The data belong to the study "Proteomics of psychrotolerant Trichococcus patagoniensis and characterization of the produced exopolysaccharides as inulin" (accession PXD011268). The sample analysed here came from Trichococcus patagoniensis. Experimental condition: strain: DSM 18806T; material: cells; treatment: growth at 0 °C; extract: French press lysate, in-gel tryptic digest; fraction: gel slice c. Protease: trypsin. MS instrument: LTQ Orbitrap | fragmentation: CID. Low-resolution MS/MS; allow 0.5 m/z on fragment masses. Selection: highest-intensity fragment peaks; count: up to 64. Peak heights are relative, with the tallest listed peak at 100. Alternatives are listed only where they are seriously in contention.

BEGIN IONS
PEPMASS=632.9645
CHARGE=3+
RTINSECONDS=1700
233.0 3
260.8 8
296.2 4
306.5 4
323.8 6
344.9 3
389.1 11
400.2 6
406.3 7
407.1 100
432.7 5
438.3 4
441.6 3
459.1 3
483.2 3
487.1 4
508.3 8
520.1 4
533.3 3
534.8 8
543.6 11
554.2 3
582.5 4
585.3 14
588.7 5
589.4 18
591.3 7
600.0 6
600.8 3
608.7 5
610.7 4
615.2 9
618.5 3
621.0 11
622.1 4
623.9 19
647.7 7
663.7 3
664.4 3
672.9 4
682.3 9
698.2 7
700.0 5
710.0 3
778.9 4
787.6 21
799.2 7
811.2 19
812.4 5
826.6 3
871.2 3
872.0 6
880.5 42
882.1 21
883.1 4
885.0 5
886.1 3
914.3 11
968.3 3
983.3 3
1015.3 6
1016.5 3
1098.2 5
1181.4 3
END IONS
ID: HWNDEEATDTLFYKK 0.99
Mods: none
Chemical formula: C86H121N21O28
Error: +1.4 ppm
Intensity explained: 37%
Bond coverage: 9 of 14
From protein: 3-isopropylmalate dehydrogenase (leuB, A0A2T5IAW4)
Location: 145-159
Precursor neutral mass: 1895.872 Da
Assigned peaks:
b2+	323.8
b7++	441.6
y8++	508.3
y9++	543.6
y4+	585.3
b5+	682.3
y5+	698.2
y13++	787.6
y6+	799.2
b6+	811.2
y14++	880.5
b7+	882.1
b7+ 13C	883.1
y7+	914.3
b8+	983.3
y8+	1015.3
y8+ 13C	1016.5
b9+	1098.2